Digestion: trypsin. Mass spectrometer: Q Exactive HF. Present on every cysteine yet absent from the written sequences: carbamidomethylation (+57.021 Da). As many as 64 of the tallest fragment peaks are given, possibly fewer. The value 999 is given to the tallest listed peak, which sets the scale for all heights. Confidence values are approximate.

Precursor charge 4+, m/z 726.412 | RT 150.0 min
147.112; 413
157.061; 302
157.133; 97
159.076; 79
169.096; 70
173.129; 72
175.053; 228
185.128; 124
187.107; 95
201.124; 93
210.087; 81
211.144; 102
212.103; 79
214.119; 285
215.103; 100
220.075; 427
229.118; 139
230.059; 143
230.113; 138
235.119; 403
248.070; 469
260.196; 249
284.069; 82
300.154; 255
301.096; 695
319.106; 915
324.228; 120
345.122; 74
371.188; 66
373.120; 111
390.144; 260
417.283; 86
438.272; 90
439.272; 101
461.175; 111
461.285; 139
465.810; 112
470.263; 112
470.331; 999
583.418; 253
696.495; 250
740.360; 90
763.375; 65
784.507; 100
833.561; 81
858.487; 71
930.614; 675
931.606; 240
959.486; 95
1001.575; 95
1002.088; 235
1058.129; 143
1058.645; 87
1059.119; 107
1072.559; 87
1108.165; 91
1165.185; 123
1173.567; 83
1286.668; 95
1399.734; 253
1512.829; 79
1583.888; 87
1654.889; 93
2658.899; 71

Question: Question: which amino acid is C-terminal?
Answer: K (lysine).

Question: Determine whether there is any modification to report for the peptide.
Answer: No, none to report.

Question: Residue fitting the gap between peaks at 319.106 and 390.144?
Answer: A residue mass of 71.037, that of alanine (A), matches the observed gap of 71.038.

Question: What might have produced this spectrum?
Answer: CSAAALDVLANVFREELLPHLLPLLK
Confidence in the match: 99%

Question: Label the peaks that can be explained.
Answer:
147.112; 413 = y1
157.061; 302 = none
157.133; 97 = int AL-CO
159.076; 79 = int SA
169.096; 70 = none
173.129; 72 = none
175.053; 228 = none
185.128; 124 = int AL
187.107; 95 = int DV-CO
201.124; 93 = int LD-CO
210.087; 81 = none
211.144; 102 = int LP
212.103; 79 = int SAA-H2O
214.119; 285 = int NV
215.103; 100 = int DV
220.075; 427 = a2
229.118; 139 = int LD
230.059; 143 = b2-H2O
230.113; 138 = int SAA
235.119; 403 = int PH
248.070; 469 = b2
260.196; 249 = y2
284.069; 82 = none
300.154; 255 = int ALD
301.096; 695 = b3-H2O
319.106; 915 = b3
324.228; 120 = int LLP
345.122; 74 = none
371.188; 66 = none
373.120; 111 = none
390.144; 260 = b4
417.283; 86 = y7++
438.272; 90 = none
439.272; 101 = none
461.175; 111 = b5
461.285; 139 = int LLPH
465.810; 112 = y8++
470.263; 112 = none
470.331; 999 = y4
583.418; 253 = y5
696.495; 250 = y6
740.360; 90 = none
763.375; 65 = none
784.507; 100 = none
833.561; 81 = y7
858.487; 71 = none
930.614; 675 = y8
931.606; 240 = none
959.486; 95 = none
1001.575; 95 = none
1002.088; 235 = none
1058.129; 143 = y18++
1058.645; 87 = none
1059.119; 107 = none
1072.559; 87 = none
1108.165; 91 = none
1165.185; 123 = y20++
1173.567; 83 = none
1286.668; 95 = none
1399.734; 253 = none
1512.829; 79 = none
1583.888; 87 = none
1654.889; 93 = none
2658.899; 71 = none

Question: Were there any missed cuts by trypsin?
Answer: Number missed: 1, directly after R14.